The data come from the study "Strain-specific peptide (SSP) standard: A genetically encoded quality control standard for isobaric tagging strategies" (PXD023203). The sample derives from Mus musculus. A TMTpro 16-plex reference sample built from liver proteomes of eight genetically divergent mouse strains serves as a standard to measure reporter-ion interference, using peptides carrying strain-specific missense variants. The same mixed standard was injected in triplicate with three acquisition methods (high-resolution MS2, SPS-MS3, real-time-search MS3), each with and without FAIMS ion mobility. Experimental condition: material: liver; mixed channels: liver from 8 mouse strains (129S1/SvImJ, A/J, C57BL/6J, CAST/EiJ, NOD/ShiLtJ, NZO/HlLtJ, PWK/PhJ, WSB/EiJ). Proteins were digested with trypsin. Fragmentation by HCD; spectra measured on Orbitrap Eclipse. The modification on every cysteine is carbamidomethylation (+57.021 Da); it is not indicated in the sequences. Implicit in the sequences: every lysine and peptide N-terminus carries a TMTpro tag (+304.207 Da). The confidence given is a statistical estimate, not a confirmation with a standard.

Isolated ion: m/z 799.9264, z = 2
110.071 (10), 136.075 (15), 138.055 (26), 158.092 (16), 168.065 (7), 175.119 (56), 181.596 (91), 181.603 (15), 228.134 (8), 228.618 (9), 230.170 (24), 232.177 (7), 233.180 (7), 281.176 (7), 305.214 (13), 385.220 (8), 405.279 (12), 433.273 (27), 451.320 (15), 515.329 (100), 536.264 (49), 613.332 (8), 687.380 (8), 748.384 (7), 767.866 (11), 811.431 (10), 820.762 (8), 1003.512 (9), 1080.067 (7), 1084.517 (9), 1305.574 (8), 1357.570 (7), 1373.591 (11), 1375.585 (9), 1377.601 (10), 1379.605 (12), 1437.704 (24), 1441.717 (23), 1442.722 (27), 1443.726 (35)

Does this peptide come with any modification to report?
None to report.

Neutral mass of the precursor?
From (m/z − 1.00728) × 2 we get 1597.838 Da.

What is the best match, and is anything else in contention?
1. QYSQTGDLGGLR [99%]

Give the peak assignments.
136.075,Imm-Y
158.092,y_1-NH3
175.119,y_1
228.134,internal LGG
305.214,tag ion
385.220,y_4-NH3
405.279,a_1
433.273,b_1
515.329,y_5
613.332,y_6-NH3
687.380,y_7
811.431,b_4
1003.512,y_10
1084.517,b_7

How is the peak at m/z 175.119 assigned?
Assignment for m/z 175.119: y_1, i.e. the last residue (R), charge 1+.